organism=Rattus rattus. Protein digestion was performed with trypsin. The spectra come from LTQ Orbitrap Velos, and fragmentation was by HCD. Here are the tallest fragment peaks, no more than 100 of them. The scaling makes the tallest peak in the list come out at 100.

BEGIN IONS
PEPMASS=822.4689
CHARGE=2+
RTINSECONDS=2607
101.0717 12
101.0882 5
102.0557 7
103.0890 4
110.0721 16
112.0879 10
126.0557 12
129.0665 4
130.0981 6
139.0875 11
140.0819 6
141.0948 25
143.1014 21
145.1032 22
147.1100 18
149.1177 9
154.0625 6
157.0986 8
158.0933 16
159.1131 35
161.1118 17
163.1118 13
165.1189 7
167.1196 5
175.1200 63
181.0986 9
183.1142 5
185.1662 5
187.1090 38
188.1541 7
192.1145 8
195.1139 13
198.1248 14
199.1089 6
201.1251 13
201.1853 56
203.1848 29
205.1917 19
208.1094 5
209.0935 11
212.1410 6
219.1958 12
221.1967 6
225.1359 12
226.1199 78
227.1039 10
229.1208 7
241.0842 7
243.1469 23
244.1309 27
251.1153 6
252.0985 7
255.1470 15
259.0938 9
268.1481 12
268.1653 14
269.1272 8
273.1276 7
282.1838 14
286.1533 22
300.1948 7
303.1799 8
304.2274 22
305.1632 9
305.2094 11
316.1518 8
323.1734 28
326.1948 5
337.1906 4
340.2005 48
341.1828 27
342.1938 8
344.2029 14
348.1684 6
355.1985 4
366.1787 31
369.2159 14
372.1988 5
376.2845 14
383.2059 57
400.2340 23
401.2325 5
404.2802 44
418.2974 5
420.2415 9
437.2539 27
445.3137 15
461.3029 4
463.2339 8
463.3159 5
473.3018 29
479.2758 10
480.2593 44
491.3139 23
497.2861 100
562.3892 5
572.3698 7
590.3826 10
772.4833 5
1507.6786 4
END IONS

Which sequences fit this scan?
[iTRAQ8plex]-VSVISVEEPPQR
Probability: 99%
Could also be: none in contention

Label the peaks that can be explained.
101.0717  immonium Q
102.0557  immonium E
112.0879  immonium R-17
158.0933  y_1-17
175.1200  y_1
282.1838  SVI-18 internal
286.1533  y_2-17
300.1948  SVI internal
303.1799  y_2
305.2094  tag ion
316.1518  SVE internal
323.1734  PPQ internal
376.2845  a_1
383.2059  y_3-17
400.2340  y_3
401.2325  y_3 isotope
404.2802  b_1
463.3159  a_2
473.3018  b_2-18
479.2758  y_4-18
480.2593  y_4-17
491.3139  b_2
497.2861  y_4
562.3892  a_3
572.3698  b_3-18
590.3826  b_3
772.4833  b_5-18

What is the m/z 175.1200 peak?
The peak at m/z 175.1200 is the ion y_1, which here means the last residue (R), charge 1+.